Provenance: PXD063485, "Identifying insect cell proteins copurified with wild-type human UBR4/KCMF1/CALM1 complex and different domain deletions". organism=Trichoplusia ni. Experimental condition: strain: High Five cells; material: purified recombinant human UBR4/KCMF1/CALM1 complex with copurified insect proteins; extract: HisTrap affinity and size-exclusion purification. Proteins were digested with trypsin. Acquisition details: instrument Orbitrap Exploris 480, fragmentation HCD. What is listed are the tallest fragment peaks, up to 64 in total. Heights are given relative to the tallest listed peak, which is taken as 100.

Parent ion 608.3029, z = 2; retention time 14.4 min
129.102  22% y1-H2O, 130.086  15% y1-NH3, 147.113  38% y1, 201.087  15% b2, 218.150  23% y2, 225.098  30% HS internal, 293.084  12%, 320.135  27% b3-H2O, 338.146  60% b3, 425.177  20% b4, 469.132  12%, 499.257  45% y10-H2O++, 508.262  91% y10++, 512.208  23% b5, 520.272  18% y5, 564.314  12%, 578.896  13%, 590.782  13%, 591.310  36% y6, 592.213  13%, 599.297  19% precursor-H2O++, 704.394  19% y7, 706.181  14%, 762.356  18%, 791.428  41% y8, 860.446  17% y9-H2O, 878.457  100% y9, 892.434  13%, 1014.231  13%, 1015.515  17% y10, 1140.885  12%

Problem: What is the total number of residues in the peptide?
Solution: 12 amino acid residues.

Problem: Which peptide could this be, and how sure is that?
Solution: AEHSSIASTNAK, probability 99%

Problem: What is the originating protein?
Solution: Nucleoprotein TPR (LOC113495827, A0A7E5VQQ7), residues 1456 to 1467.

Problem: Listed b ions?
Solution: b2, b3, b4 and b5.

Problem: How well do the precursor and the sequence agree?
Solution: The mass error is +1.7 ppm, as the calculated m/z is 608.3018.